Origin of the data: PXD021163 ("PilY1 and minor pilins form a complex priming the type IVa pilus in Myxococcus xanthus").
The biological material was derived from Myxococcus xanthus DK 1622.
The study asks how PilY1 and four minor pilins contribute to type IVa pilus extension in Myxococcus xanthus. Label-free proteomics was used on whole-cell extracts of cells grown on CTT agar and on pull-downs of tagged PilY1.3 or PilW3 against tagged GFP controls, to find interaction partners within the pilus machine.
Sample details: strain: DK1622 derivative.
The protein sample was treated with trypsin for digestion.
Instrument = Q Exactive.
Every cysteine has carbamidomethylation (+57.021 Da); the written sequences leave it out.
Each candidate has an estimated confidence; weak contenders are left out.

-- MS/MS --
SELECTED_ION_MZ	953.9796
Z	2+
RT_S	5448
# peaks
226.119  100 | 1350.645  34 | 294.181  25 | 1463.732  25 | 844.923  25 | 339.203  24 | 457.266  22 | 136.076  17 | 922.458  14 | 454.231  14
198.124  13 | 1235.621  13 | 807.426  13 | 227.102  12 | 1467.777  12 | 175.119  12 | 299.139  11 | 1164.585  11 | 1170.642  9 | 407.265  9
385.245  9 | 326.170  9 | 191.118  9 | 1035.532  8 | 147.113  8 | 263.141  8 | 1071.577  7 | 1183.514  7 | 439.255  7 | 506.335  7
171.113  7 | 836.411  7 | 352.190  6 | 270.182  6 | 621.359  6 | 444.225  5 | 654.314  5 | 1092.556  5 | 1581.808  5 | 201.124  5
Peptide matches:
1) AFPQIN[Deamidated]AEIDGEDVIFK, 99%
Theoretical neutral mass: 1905.9360 Da
Error: +4.5 ppm
Matched intensity: 68%
Bonds covered: 13 of 16
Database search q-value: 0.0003
Source protein: Dihydrolipoyllysine-residue succinyltransferase component of 2-oxoglutarate dehydrogenase complex (sucB, Q1CZK2)
Taxon: Myxococcus xanthus
Ion assignments: 147.11 y1; 294.18 y2; 407.27 y3; 506.34 y4; 621.36 y5; 807.43 y7; 922.46 y8; 1035.53 y9; 1164.59 y10; 1235.62 y11; 1350.65 y12; 1463.73 y13; 844.92 y15^2; 444.23 b4; 836.41 y15-NH3^2; 191.12 a2; 198.12 int PQ-CO; 226.12 int PQ; 339.20 int PQI; 454.23 int PQIN[Deamidated]; 654.31 int PQIN[Deamidated]AE